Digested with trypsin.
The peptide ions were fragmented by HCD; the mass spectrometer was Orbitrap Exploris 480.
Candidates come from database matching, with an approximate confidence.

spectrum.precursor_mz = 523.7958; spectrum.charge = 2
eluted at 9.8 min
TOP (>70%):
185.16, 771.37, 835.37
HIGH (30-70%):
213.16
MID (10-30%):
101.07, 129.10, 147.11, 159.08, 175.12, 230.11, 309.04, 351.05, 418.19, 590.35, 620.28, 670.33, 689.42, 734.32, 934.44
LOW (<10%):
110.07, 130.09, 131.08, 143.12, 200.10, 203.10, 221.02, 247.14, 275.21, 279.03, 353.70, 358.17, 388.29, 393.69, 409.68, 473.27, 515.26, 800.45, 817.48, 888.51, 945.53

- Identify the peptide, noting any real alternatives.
  1. TGAQVSDIKK (prob. 99%)

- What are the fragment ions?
  b2 159.08 | y6 689.42 | y1-H2O 129.10 | y5 590.35 | y1 147.11 | immonium Q 101.07 | b3 230.11 | y7 817.48 | y9++ 473.27 | b4 358.17 | y7-NH3 800.45 | a2 131.08 | y8 888.51 | y2 275.21 | y1-NH3 130.09 | y3 388.29 | y9 945.53

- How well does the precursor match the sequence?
  The mass error is +0.3 ppm, as the calculated m/z is 523.7957.

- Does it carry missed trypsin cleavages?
  1 in total, after K9.